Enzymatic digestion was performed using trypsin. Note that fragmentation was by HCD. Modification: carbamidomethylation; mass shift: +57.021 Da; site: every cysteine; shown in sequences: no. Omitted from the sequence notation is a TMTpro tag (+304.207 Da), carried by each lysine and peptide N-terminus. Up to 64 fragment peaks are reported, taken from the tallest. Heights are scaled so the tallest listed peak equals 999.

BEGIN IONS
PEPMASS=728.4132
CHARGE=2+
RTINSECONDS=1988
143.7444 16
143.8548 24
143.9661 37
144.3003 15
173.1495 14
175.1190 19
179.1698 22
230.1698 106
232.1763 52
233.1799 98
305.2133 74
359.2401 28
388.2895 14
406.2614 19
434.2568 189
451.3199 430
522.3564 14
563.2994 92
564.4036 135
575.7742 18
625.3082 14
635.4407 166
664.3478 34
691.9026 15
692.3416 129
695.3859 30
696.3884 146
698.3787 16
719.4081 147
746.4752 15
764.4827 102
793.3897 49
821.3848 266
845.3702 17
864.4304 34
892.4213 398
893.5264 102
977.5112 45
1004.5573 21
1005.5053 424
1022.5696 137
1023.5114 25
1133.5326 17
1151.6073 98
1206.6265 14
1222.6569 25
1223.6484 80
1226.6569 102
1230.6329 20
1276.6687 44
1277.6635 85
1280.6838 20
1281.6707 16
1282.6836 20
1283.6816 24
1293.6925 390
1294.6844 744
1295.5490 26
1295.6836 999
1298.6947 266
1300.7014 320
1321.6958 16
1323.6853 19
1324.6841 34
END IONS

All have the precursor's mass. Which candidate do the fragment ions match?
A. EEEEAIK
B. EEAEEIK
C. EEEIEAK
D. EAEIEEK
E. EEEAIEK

EEEEAIK, labeled A.

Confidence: 0.95
Assigned peaks: y1 +K = 451.32, y2 +I = 564.40, y3 +A = 635.44, y4 +E = 764.48, y5 +E = 893.53, y6 +E = 1022.57, b1 +E = 434.26, b2 +E = 563.30, b3 +E = 692.34, b4 +E = 821.38, b5 +A = 892.42, b6 +I = 1005.51, y4-H2O = 746.48, y6-H2O = 1004.56, a1 = 406.26, a3 = 664.35, a4 = 793.39, a5 = 864.43, a6 = 977.51, parent-H2O++ = 719.41, intact tag = 305.21